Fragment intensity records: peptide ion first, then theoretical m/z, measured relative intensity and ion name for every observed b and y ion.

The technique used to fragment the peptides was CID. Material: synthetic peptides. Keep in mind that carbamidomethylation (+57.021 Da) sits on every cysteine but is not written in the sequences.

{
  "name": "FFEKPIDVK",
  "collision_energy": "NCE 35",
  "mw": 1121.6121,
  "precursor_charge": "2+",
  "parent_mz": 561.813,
  "peak_list": [[246.181, 42, "y2"], [295.144, 6, "b2"], [414.745, 3, "y7^2"], [424.187, 5, "b3"], [488.761, 8, "b8^2"], [552.282, 21, "b4"], [571.345, 10, "y5"], [699.440, 7, "y6"], [762.419, 1, "b6"], [828.483, 15, "y7"], [877.445, 100, "b7"], [976.514, 9, "b8"]]
}

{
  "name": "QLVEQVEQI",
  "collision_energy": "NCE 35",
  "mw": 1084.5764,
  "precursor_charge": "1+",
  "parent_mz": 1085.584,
  "peak_list": [[341.218, 3, "b3"], [389.203, 2, "y3"], [470.261, 10, "b4"], [488.271, 3, "y4"], [598.320, 25, "b5"], [616.330, 13, "y5"], [697.388, 48, "b6"], [745.373, 17, "y6"], [826.430, 53, "b7"], [844.441, 8, "y7"], [954.489, 100, "b8"], [957.525, 1, "y8"]]
}

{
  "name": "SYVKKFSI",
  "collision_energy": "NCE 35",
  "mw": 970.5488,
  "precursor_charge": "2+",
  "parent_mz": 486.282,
  "peak_list": [[219.134, 11, "y2"], [251.103, 58, "b2"], [311.700, 2, "y5^2"], [350.171, 10, "b3"], [361.234, 52, "y6^2"], [366.202, 4, "y3"], [377.218, 4, "b6^2"], [420.734, 36, "b7^2"], [442.766, 27, "y7^2"], [494.297, 19, "y4"], [606.361, 9, "b5"], [622.392, 67, "y5"], [721.461, 100, "y6"], [753.429, 13, "b6"], [840.461, 8, "b7"]]
}

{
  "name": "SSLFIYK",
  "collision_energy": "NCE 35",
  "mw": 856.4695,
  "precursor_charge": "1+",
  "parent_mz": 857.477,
  "peak_list": [[288.155, 24, "b3"], [310.176, 68, "y2"], [423.260, 71, "y3"], [435.224, 100, "b4"], [548.308, 75, "b5"], [570.329, 58, "y4"], [683.413, 48, "y5"], [711.371, 32, "b6"], [770.445, 7, "y6"]]
}

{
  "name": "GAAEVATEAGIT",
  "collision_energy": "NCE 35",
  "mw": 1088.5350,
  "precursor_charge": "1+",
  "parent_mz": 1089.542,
  "peak_list": [[600.299, 2, "b7"], [662.336, 2, "y7"], [729.341, 6, "b8"], [800.378, 13, "b9"], [857.400, 22, "b10"], [970.484, 100, "b11"]]
}

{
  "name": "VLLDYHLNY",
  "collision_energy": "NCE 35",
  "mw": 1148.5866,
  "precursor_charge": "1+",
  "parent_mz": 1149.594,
  "peak_list": [[409.208, 1, "y3"], [546.267, 19, "y4"], [604.334, 3, "b5"], [709.330, 22, "y5"], [741.393, 63, "b6"], [824.357, 9, "y6"], [854.477, 100, "b7"], [937.441, 11, "y7"], [968.520, 64, "b8"], [1050.526, 1, "y8"]]
}

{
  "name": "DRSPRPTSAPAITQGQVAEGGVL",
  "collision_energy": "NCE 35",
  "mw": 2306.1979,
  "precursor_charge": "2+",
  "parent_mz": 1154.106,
  "peak_list": [[612.321, 1, "b5"], [810.422, 1, "b7"], [832.429, 1, "b16^2"], [881.963, 1, "b17^2"], [917.482, 3, "b18^2"], [968.491, 8, "b9"], [982.003, 26, "b19^2"], [1010.514, 1, "b20^2"], [1039.025, 4, "b21^2"], [1058.548, 1, "y11"], [1065.544, 2, "b10"], [1088.559, 10, "b22^2"], [1096.593, 100, "y22^2"], [1136.581, 8, "b11"], [1339.722, 2, "y14"], [1695.891, 1, "y18"], [1949.045, 3, "y20"]]
}

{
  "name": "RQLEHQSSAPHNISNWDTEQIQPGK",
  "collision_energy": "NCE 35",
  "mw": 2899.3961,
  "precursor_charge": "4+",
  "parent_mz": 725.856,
  "peak_list": [[301.187, 44, "y3"], [332.680, 4, "b5^2"], [396.709, 10, "b6^2"], [424.546, 5, "b11^3"], [429.246, 7, "y4"], [440.225, 5, "b7^2"], [450.743, 2, "y8^2"], [462.560, 22, "b12^3"], [483.741, 3, "b8^2"], [500.255, 21, "b13^3"], [519.260, 7, "b9^2"], [527.294, 4, "b4"], [529.266, 7, "b14^3"], [542.330, 11, "y5"], [567.786, 18, "b10^2"], [601.296, 3, "y10^2"], [621.971, 2, "y16^3"], [629.307, 18, "b16^3"], [636.316, 10, "b11^2"], [645.650, 1, "y17^3"], [664.353, 14, "b5"], [667.649, 58, "b17^3"], [670.388, 15, "y6"], [674.661, 1, "y18^3"], [693.337, 11, "b12^2"], [701.833, 26, "y12^2"], [703.671, 3, "y19^3"], [744.346, 18, "b19^3"], [749.879, 10, "b13^2"], [787.032, 100, "b20^3"], [792.411, 2, "b6"], [793.395, 7, "b14^2"], [799.431, 11, "y7"], [815.397, 8, "y14^2"], [824.727, 41, "b21^3"], [850.417, 32, "b15^2"], [867.413, 91, "b22^3"], [879.443, 1, "b7"], [899.764, 3, "b23^3"], [900.479, 21, "y8"], [915.439, 1, "y24^3"], [918.771, 3, "b24^3"], [932.453, 2, "y16^2"], [943.456, 13, "b16^2"], [966.475, 1, "b8"], [967.971, 3, "y17^2"], [1000.970, 23, "b17^2"], [1011.487, 3, "y18^2"], [1015.505, 17, "y9"], [1037.512, 5, "b9"], [1051.494, 6, "b18^2"], [1055.003, 8, "y19^2"], [1116.015, 12, "b19^2"], [1119.033, 1, "y20^2"], [1180.044, 22, "b20^2"], [1201.585, 4, "y10"], [1236.586, 6, "b21^2"], [1315.628, 2, "y11"], [1385.667, 1, "b12"], [1402.660, 6, "y12"]]
}

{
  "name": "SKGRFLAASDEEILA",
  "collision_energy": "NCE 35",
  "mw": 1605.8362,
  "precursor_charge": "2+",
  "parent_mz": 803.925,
  "peak_list": [[517.275, 1, "b10^2"], [574.308, 5, "y5"], [576.325, 2, "b5"], [581.796, 3, "b11^2"], [646.318, 22, "b12^2"], [667.851, 2, "y12^2"], [689.409, 23, "b6"], [696.362, 3, "y13^2"], [702.859, 81, "b13^2"], [759.402, 100, "b14^2"], [760.446, 16, "b7"], [776.367, 4, "y7"], [831.484, 11, "b8"], [847.404, 1, "y8"], [918.516, 4, "b9"], [1031.526, 2, "y10"], [1033.542, 8, "b10"], [1162.585, 3, "b11"], [1291.628, 4, "b12"], [1391.717, 2, "y13"], [1404.712, 3, "b13"]]
}

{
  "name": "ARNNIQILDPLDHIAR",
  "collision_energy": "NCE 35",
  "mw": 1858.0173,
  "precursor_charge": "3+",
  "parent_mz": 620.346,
  "peak_list": [[228.146, 1, "b2"], [228.619, 3, "b4^2"], [246.156, 5, "y2"], [248.653, 4, "y4^2"], [285.161, 3, "b5^2"], [306.167, 2, "y5^2"], [342.188, 8, "b3"], [349.191, 10, "b6^2"], [359.240, 7, "y3"], [362.709, 3, "y6^2"], [405.733, 20, "b7^2"], [411.235, 100, "y7^2"], [456.231, 7, "b4"], [462.275, 8, "b8^2"], [468.749, 23, "y8^2"], [496.299, 19, "y4"], [519.788, 3, "b9^2"], [525.291, 12, "y9^2"], [568.315, 3, "b10^2"], [569.315, 20, "b5"], [581.833, 5, "y10^2"], [611.326, 34, "y5"], [645.862, 2, "y11^2"], [682.370, 3, "b12^2"], [697.374, 43, "b6"], [702.404, 2, "y12^2"], [724.410, 12, "y6"], [750.900, 8, "b13^2"], [759.425, 2, "y13^2"], [807.442, 9, "b14^2"], [810.458, 40, "b7"], [816.447, 4, "y14^2"], [821.463, 91, "y7"], [842.960, 10, "b15^2"], [894.497, 1, "y15^2"], [923.542, 14, "b8"], [936.490, 48, "y8"], [1038.569, 53, "b9"], [1049.574, 17, "y9"], [1162.658, 4, "y10"], [1363.733, 2, "b12"]]
}